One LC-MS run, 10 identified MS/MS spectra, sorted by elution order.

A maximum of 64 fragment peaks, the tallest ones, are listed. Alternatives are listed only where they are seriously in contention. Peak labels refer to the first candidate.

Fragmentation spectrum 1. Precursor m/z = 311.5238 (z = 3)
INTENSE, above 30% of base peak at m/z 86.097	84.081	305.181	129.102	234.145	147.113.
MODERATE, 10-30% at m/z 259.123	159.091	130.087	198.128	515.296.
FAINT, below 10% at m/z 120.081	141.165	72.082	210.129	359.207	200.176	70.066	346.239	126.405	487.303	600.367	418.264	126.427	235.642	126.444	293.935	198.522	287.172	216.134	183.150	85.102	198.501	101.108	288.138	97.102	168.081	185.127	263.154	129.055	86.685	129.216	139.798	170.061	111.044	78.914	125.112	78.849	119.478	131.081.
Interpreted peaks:
y1 +K 147.113
y2 +S 234.145
y3 +A 305.181
y4 +L 418.264
b4 515.296
y1-H2O 129.102
y1-NH3 130.087
y2-H2O 216.134
y3-H2O 287.172
a1 101.108
a2 200.176
a4 487.303
internal LA 185.127
imm V 72.082
imm K-NH3 84.081
imm L/I 86.097
imm W 159.091
Suggested sequence: KVTWLASK
Probability: 0.99

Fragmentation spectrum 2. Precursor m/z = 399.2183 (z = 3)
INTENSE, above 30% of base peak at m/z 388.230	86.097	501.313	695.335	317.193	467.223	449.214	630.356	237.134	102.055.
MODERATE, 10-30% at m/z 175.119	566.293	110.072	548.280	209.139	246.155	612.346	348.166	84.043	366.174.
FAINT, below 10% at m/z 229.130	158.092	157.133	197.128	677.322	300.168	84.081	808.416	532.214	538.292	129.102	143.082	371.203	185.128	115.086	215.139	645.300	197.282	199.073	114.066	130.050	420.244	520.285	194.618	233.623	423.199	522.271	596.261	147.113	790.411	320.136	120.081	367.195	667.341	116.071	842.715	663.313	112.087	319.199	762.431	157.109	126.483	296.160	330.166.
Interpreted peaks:
y1 +R 175.119
y2 +A 246.155
y3 +A 317.193
y4 +A 388.230
y4^2+ 194.618
y5 +L 501.313
y6 +E 630.356
b2 +HV 237.134
b3 +E 366.174
b4 +T 467.223
b5 +V 566.293
b6 +E 695.335
b7 +L 808.416
y1-H2O 157.109
y1-NH3 158.092
y2-NH3 229.130
y3-NH3 300.168
y4-NH3 371.203
y6-H2O 612.346
b4-H2O 449.214
b5-H2O 548.280
b6-H2O 677.322
b7-H2O 790.411
a2 209.139
a6 667.341
internal AA-CO 115.086
internal AA 143.082
internal LA-CO 157.133
internal LA 185.128
internal VET 330.166
imm E-H2O 84.043
imm L/I 86.097
imm E 102.055
imm H 110.072
imm R-NH3 112.087
Suggested sequence: HVETVELAAAR
Probability: 0.99

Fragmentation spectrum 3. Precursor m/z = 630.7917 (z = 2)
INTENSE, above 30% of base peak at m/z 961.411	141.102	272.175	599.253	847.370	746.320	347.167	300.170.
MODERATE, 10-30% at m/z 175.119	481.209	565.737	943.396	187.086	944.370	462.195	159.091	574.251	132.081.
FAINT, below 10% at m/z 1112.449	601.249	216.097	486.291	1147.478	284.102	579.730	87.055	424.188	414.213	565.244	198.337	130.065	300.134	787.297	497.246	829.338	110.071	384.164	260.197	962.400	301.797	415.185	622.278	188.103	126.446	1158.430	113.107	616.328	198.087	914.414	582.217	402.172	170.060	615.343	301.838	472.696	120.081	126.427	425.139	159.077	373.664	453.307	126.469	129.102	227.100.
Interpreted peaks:
y1 +R 175.119
y3 +GD 347.167
y4 +D 462.195
y5 +H 599.253
y6 +F 746.320
y6^2+ 373.664
y7 +T 847.370
y7^2+ 424.188
y8 +N 961.411
y8^2+ 481.209
y9^2+ +W 574.251
b2 +LW 300.170
b3 +N 414.213
b7 914.414
y7-H2O^2+ 415.185
y8-H2O 943.396
y8-NH3^2+ 472.696
y9-H2O^2+ 565.244
y9-NH3^2+ 565.737
b4-H2O 497.246
a2 272.175
prec-NH3^2+ 622.278
internal NT-CO 188.103
internal NT-H2O 198.087
internal NT 216.097
internal HDGD 425.139
imm N 87.055
imm H 110.071
imm F 120.081
imm W 159.091
Suggested sequence: LWNTFHDGDR
Probability: 0.99

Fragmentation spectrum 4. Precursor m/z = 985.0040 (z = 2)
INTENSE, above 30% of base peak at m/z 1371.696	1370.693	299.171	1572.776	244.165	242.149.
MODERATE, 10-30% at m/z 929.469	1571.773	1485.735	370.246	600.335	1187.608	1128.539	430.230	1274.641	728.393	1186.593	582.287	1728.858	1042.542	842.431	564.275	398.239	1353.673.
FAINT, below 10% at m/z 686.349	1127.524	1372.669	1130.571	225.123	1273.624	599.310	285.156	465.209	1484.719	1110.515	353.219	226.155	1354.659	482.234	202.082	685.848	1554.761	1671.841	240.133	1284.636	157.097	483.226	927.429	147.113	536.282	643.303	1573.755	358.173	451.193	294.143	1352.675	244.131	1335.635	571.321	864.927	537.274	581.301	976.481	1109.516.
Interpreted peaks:
y1 +K 147.113
y2 +P 244.165
y4 +GE 430.230
y6 +GL 600.335
y8 +GA 728.393
y9 +N 842.431
y10 +S 929.469
y11 +L 1042.542
y13 +GS 1186.593
y14 +S 1273.624
y15 +P 1370.693
y15^2+ 685.848
y16 +N 1484.719
y17 +S 1571.773
b2 +LQ 242.149
b3 +G 299.171
b4 +V 398.239
b6 +SN 599.310
y2-H2O 226.155
y15-H2O 1352.675
y15-NH3 1353.673
b2-NH3 225.123
b6-H2O 581.301
b6-NH3 582.287
a4 370.246
a6 571.321
prec-NH3^2+ 976.481
internal GV 157.097
internal SN 202.082
internal GVS 244.131
internal QGV 285.156
internal GVSN 358.173
y15 isotope 1371.696
y17 isotope 1572.776
Suggested sequence: LQGVSNPSGSLSNGAGLGEPK
Probability: 0.99

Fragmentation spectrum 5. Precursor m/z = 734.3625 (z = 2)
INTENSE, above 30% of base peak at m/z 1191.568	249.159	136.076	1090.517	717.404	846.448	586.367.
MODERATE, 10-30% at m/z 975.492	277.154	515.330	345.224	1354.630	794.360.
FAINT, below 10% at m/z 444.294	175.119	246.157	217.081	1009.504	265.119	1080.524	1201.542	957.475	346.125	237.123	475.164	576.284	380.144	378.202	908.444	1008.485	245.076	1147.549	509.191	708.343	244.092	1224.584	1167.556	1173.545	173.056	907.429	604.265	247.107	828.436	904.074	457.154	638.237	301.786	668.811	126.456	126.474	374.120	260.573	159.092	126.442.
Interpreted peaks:
y1 +R 175.119
y2 +A 246.157
y3 +V 345.224
y4 +V 444.294
y5 +A 515.330
y6 +A 586.367
y7 +M 717.404
y8 +E 846.448
y9 +E 975.492
y10 +D 1090.517
y11 +T 1191.568
y12 +Y 1354.630
b2 +IY 277.154
b3 +T 378.202
y8-H2O 828.436
y9-H2O 957.475
y12-H2O^2+ 668.811
b5-H2O 604.265
a2 249.159
internal TD 217.081
internal YT-CO 237.123
internal DE 245.076
internal YT-H2O 247.107
internal YT 265.119
internal TDE 346.125
internal DEE 374.120
internal YTD 380.144
internal TDEE 475.164
internal YTDE 509.191
imm Y 136.076
Suggested sequence: IYTDEEMAAVVAR
Probability: 0.99

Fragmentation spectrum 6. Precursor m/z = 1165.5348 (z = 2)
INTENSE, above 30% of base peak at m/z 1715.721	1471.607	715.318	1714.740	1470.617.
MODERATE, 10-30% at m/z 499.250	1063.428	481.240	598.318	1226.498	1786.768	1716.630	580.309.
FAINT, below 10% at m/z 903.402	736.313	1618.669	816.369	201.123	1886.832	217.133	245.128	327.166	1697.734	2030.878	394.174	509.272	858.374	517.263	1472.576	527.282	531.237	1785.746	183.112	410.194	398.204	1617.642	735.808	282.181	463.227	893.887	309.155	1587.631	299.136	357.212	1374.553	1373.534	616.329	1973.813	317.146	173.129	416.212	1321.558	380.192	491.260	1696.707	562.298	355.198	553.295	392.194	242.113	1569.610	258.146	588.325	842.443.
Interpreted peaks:
y3 +C(cam)SK 394.174
y4 +H 531.237
y6 +PS 715.318
y7 +T 816.369
y8 +S 903.402
y9 +C(cam) 1063.428
y10 +Y 1226.498
y11 +F 1373.534
y12 +P 1470.617
y12^2+ 735.808
y14 +PF 1714.740
y15 +A 1785.746
y16 +T 1886.832
y17 +S 1973.813
y18 +G 2030.878
b2 +VT 201.123
b4 +VG 357.212
b7 +STA 616.329
y14-H2O 1696.707
y14-NH3 1697.734
b2-H2O 183.112
b3-H2O 282.181
b6-H2O 527.282
b7-H2O 598.318
b9-H2O 842.443
a2 173.129
internal PF-CO 217.133
internal PF 245.128
internal TVG 258.146
internal GSTA 317.146
internal FPF 392.194
Suggested sequence: VTVGSTAPFPFYC(cam)STPSHC(cam)SK
Probability: 0.99

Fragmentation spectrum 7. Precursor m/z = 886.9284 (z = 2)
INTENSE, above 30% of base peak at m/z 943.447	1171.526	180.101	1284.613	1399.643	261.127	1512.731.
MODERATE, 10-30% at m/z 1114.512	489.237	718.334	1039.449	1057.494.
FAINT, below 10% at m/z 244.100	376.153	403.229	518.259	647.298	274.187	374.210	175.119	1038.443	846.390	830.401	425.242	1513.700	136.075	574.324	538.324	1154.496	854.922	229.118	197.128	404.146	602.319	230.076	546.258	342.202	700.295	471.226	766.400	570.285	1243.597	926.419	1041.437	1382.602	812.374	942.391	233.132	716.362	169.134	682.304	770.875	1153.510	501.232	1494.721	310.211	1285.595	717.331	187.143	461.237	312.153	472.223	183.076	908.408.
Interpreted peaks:
y1 +R 175.119
y2 +V 274.187
y3 +E 403.229
y4 +D 518.259
y5 +E 647.298
y6 +A 718.334
y7 +Q 846.390
y8 +P 943.447
y8^2+ 472.223
y9 +N 1057.494
y10 +G 1114.512
y11 +G 1171.526
y12 +L 1284.613
y13 +D 1399.643
y14 +I 1512.731
b2 +LM(ox) 261.127
b3 +I 374.210
b4 +D 489.237
b5 +L 602.319
b7 +GG 716.362
b8 +N 830.401
y4-NH3 501.232
y8-NH3 926.419
y11-H2O 1153.510
y11-NH3 1154.496
y13-NH3 1382.602
y14-H2O 1494.721
b2-CH4SO 197.128
b3-CH4SO 310.211
b4-H2O 471.226
b5-CH4SO 538.324
a2 233.132
a5 574.324
prec-CH4SO^2+ 854.922
internal ID 229.118
internal IDL 342.202
internal M(ox)ID 376.153
Suggested sequence: LM(ox)IDLGGNPQAEDEVR
Probability: 0.99

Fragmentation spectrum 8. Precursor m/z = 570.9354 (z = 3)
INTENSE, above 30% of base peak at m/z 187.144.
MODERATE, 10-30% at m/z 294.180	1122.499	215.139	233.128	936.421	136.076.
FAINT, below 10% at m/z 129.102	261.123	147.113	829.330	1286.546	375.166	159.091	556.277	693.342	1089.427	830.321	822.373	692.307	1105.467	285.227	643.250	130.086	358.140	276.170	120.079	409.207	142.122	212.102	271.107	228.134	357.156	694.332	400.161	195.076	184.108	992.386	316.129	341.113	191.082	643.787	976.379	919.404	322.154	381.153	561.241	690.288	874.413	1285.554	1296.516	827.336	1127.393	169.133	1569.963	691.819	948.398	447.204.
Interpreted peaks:
y1 +K 147.113
y2 +F 294.180
y3 +D 409.207
y4 +F 556.277
y5 +H 693.342
y6 +E 822.373
y7 +N 936.421
y8 +W 1122.499
y9 +Y 1285.554
b2 +TL 215.139
y1-H2O 129.102
y1-NH3 130.086
y2-H2O 276.170
y8-NH3 1105.467
a2 187.144
internal NP-CO 184.108
internal NP 212.102
internal LN 228.134
internal PY-CO 233.128
internal PY 261.123
internal NPY 375.166
internal NEH 381.153
internal HFD 400.161
internal PYW 447.204
internal NPYW 561.241
internal PYWNE 690.288
imm F 120.079
imm Y 136.076
imm W 159.091
Suggested sequence: TLNPYWNEHFDFK
Probability: 0.99

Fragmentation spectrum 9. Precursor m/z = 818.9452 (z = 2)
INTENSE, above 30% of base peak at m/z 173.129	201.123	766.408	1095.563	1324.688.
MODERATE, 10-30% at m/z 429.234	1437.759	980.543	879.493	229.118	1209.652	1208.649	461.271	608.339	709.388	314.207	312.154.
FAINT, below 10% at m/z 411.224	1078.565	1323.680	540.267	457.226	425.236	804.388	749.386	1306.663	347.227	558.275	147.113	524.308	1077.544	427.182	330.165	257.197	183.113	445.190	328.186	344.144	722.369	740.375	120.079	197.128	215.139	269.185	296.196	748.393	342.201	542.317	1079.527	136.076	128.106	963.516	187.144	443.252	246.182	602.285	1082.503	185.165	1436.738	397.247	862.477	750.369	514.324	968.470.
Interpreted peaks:
y1 +K 147.113
y2 +V 246.182
y3 +T 347.227
y4 +N 461.271
y5 +F 608.339
y6 +T 709.388
y7 +G 766.408
y8 +I 879.493
y9 +T 980.543
y10 +D 1095.563
y11 +I 1208.649
y12 +D 1323.680
b2 +TV 201.123
b3 +I 314.207
b4 +D 429.234
b5 +I 542.317
y7-H2O 748.393
y7-NH3 749.386
y9-NH3 963.516
y10-H2O 1077.544
y12-NH3 1306.663
b2-H2O 183.113
b3-H2O 296.196
b4-H2O 411.224
b5-H2O 524.308
b7-H2O 740.375
a2 173.129
a5 514.324
internal TI-CO 187.144
internal TI-H2O 197.128
internal TI 215.139
internal ID 229.118
internal IDT-H2O 312.154
internal VID 328.186
internal IDT 330.165
internal IDI 342.201
internal DID 344.144
internal IDTI 443.252
internal DIDT 445.190
internal IDID 457.226
imm F 120.079
y11 isotope 1209.652
Suggested sequence: TVIDIDTIGTFNTVK
Probability: 0.99

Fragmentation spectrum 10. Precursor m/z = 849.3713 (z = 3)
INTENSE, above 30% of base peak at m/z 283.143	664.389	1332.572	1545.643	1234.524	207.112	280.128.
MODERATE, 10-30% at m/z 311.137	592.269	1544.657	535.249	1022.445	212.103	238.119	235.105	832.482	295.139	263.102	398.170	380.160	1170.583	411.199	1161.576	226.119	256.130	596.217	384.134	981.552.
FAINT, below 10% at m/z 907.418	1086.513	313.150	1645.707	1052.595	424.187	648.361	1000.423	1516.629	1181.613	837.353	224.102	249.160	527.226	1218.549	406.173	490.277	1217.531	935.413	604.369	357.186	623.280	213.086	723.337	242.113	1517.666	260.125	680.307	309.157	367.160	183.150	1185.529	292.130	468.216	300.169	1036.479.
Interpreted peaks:
y2 +FN 280.128
y3 +S 367.160
y5 +PA 535.249
y6 +G 592.269
b2 +FY 311.137
b3 +S 398.170
b8 1086.513
b9 +M 1217.531
b10 +D 1332.572
b12 +PD 1544.657
y2-NH3 263.102
b3-H2O 380.160
b4-H2O 527.226
a2 283.143
internal GPA 226.119
internal PAS-H2O 238.119
internal PAS 256.130
internal GPAS 313.150
internal HMD 384.134
internal PNAQ 411.199
internal PNAQG 468.216
internal PDPNAQ 623.280
Suggested sequence: FYSFYQLHMDPDPNAQGPASFN
Probability: 0.90

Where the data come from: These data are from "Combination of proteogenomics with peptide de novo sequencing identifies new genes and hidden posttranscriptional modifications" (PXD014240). Sample source (organism): Sordaria macrospora. Conditions of this sample: strain: R19027 (wild type); genotype: wild type; genome: PRJNA391581; material: mycelium; time: 7 days; medium: BMM liquid medium; method: trypsin digestion, pH 8. Protein digestion was performed with trypsin.